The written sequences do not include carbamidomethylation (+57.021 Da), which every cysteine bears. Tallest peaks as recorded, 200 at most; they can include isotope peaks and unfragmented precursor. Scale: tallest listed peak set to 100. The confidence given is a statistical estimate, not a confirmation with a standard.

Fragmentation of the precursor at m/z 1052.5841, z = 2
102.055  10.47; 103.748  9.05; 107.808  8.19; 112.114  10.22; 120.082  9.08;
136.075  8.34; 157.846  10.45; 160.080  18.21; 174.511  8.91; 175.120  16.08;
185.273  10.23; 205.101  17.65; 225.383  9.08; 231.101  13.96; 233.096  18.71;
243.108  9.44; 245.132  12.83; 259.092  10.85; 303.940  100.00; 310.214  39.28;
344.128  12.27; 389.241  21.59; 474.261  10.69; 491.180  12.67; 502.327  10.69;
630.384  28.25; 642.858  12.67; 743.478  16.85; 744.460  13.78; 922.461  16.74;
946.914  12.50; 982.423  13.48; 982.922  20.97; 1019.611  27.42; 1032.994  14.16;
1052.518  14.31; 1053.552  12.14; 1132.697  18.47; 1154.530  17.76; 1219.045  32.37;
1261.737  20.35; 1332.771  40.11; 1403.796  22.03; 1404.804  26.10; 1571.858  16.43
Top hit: LTLMNQAAELYLIQIIEK
Confidence in the match: 90%
PTMs: none
Share of listed intensity explained: 36%
Bond coverage: 9 of 17
From protein: Chloride channel accessory 3B (Clca3b, E9PUL3)
Location: 328-345
Protein's organism: Mus musculus
Order not shown by the fragments: L1-Q6, Y11-L12, I16-K18
Ion assignments:
immonium E: 102.055
immonium Y: 136.075
b3-H2O: 310.214
y3: 389.241
y4: 502.327
y5: 630.384
y6: 743.478
y8: 1019.611
y9: 1132.697
y10: 1261.737
y11: 1332.771
y12: 1403.796
y12 isotope: 1404.804

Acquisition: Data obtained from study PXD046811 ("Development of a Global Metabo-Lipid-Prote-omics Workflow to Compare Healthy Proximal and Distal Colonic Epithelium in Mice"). The sample material stems from Mus musculus. Sample details: genotype: wild type; health: healthy. The enzyme used for digestion was trypsin. The instrument in this experiment was Q Exactive HF-X; ions were fragmented by HCD.